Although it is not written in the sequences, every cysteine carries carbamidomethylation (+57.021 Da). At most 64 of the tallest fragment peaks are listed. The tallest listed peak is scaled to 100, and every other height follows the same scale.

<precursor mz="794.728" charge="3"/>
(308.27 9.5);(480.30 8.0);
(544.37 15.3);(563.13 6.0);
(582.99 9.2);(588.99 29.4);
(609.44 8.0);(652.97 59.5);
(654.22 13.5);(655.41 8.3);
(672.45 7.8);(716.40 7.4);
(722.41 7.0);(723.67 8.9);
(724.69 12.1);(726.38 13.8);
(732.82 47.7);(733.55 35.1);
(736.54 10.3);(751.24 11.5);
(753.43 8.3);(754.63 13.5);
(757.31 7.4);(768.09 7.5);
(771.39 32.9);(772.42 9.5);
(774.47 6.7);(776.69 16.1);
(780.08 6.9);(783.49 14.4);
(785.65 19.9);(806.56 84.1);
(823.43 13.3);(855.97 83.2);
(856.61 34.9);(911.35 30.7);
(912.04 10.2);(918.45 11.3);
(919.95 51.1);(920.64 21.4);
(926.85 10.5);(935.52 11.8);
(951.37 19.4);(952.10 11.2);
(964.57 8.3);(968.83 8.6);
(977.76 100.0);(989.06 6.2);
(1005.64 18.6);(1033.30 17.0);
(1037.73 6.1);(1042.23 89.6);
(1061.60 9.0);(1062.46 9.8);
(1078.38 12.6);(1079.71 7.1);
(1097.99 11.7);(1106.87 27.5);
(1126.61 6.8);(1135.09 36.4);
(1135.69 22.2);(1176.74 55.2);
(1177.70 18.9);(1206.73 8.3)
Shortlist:
#1 LGEEDQVFCKPQQTIEYIGK, near certain, 99%
Backbone bonds with an ion: 16 of 19; From protein: Acetolactate synthase (ilvB, A0A0H3K9N7); Location: 387-406; Species: Staphylococcus aureus
What each peak is: y16++ (977.76), y17++ (1042.23), y13++ (806.56), y14++ (855.97), y11++ (652.97), y10 (1176.74), y15++ (919.95), y12++ (732.82), y19++ (1135.09), b7 (771.39), y10++ (588.99), y18++ (1106.87), y10 isotope (1177.70), y17-H2O++ or b17++ (1033.30), b5 (544.37), y7 (823.43), b9 (1078.38), b8 (918.45), b16++ (952.10), b7 isotope (772.42), y9-H2O or b9-NH3 (1061.60), b7-H2O (753.43), b10 (1206.73), y5 (609.44), y4 (480.30), b6 (672.45), b12++ (716.40), y19+++ (757.31), y9 (1079.71), y6 (722.41)

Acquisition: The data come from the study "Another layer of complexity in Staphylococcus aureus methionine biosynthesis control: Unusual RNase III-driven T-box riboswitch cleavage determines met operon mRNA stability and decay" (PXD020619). Species: Staphylococcus aureus subsp. aureus str. Newman. Digestion: trypsin. These are CID spectra. Fragments were measured at unit resolution, so match them within 0.5 m/z.